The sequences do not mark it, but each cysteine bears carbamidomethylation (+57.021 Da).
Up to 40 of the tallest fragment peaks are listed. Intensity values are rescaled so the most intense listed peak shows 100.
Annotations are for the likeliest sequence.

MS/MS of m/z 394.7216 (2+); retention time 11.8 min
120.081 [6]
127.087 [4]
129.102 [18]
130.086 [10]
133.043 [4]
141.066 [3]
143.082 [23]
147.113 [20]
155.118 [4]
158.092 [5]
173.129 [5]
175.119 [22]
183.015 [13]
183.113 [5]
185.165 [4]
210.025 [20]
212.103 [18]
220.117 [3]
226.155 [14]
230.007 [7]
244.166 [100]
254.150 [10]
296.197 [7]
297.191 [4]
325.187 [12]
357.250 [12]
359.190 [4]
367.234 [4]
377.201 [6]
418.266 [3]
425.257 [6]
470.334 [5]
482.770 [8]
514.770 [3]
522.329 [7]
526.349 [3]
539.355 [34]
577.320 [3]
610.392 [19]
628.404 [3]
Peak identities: y(1) +K 147.113 | y(4) +TGL 418.266 | y(6) +PL 628.404 | y(1)-H2O 129.102 | y(1)-NH3 130.086 | y(6)-H2O 610.392 | a(1) 133.043
Putative peptide: CPLTGLK
Probability: 90%
PTMs: only the fixed ones
Error: +3.1 ppm
Intensity explained: 17%
Bond coverage: 3 of 6
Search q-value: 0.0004
Taxon: Homo sapiens
Neutral mass: 787.429 Da
Stretches of unproven order: P2-L3, T4-L6

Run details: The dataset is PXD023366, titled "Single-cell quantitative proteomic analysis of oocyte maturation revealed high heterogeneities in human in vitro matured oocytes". The sample analysed here came from Homo sapiens. Experimental condition: material: oocyte (single cell); time: germinal vesicle stage; treatment: none (immature). The proteins underwent trypsin digestion. Measured on Q Exactive HF (HCD).